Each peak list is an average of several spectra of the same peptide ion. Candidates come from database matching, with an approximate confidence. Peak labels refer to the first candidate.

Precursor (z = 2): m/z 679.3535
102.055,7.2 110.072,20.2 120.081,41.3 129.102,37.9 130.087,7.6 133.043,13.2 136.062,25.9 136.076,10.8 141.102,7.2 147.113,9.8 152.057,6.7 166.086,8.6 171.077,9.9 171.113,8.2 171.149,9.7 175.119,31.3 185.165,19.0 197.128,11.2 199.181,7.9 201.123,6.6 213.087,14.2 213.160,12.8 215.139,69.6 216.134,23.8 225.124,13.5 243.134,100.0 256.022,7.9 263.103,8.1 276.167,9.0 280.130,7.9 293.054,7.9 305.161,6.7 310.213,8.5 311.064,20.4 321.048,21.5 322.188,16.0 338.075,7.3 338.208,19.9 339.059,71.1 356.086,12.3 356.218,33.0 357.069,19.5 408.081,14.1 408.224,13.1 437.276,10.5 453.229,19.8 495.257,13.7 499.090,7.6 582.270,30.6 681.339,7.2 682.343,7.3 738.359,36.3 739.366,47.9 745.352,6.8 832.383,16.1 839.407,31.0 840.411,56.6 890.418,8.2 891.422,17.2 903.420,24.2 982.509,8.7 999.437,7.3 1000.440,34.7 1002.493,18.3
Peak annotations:
ion	m/z
y1 +F	166.086
y2 +N	280.130
y3 +K	408.224
y4 +S	495.257
y6 +SY	745.352
y7 +S	832.383
y8 +A	903.420
y9 +V	1002.493
b2 +EL	243.134
b3 +I	356.218
y2-NH3	263.103
b2-H2O	225.124
b3-H2O	338.208
b4-H2O	437.276
a1	102.055
a2	215.139
F immonium	120.081
Y immonium	136.076
Sequences that fit: {"ELIVASSYSKNF": "near certain, 99%"}
Mods: none
Theoretical neutral mass: 1356.6925 Da
Explained intensity: 34%
Species: Escherichia coli

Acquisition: This one is from Escherichia coli. The fragments were produced by HCD.